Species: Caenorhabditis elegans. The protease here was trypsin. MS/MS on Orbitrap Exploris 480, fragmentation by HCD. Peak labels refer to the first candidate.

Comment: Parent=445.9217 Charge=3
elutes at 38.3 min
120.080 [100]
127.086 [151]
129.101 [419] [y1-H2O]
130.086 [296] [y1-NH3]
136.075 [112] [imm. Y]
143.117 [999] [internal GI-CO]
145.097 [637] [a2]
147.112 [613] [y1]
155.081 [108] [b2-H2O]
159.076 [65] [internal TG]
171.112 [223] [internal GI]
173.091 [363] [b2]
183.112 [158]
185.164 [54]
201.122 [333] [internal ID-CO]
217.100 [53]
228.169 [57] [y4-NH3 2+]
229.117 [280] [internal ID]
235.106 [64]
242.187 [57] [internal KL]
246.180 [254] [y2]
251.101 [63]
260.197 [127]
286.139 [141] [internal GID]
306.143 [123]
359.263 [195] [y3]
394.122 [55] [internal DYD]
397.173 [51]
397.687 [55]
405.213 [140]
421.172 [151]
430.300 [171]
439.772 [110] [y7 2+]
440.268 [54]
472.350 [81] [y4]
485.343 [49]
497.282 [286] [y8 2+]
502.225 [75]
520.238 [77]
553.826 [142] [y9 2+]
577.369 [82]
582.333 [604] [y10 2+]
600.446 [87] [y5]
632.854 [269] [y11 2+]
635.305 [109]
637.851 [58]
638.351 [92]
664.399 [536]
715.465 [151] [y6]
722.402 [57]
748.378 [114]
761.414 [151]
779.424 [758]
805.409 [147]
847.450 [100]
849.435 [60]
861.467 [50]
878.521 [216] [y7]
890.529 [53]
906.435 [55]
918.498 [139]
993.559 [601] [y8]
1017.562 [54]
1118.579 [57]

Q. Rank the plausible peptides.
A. ATGIDYDKLIVK [secure]

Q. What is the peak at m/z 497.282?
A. m/z 497.282: y8 2+, the last 8 residues (DYDKLIVK), charge 2+.